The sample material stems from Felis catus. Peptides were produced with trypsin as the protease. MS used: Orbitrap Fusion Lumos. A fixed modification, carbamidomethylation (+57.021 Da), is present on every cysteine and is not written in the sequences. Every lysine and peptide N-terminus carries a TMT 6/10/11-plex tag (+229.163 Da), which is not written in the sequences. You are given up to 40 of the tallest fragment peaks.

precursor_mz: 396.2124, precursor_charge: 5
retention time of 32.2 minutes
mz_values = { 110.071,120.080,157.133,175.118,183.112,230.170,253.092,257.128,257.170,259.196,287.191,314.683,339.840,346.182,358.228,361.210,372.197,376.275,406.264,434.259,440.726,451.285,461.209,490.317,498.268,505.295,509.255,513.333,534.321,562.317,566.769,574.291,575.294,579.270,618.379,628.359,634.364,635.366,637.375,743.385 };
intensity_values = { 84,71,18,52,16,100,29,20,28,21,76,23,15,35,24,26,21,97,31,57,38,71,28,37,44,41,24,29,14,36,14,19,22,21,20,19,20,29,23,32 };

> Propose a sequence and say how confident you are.
GFQVALDHHN(+0.98)DHK
How sure: 99%

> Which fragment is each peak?
110.071 → immonium H
120.080 → immonium F
230.170 → intact tag
253.092 → internal DH
257.170 → y2++
259.196 → a1
287.191 → b1
314.683 → y3++
339.840 → y6+++
372.197 → y4++
376.275 → y1
406.264 → a2
434.259 → b2
440.726 → y5++
509.255 → y6++
513.333 → y2
534.321 → a3
562.317 → b3
566.769 → y7++
628.359 → y3
743.385 → y4

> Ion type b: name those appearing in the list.
b1, b2 and b3.

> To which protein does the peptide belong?
Iron-responsive element-binding protein 1 (ACO1, A0ABI7X6T6), residues 401 to 413.

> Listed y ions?
y1, y2, y3, y4, y5, y6 and y7.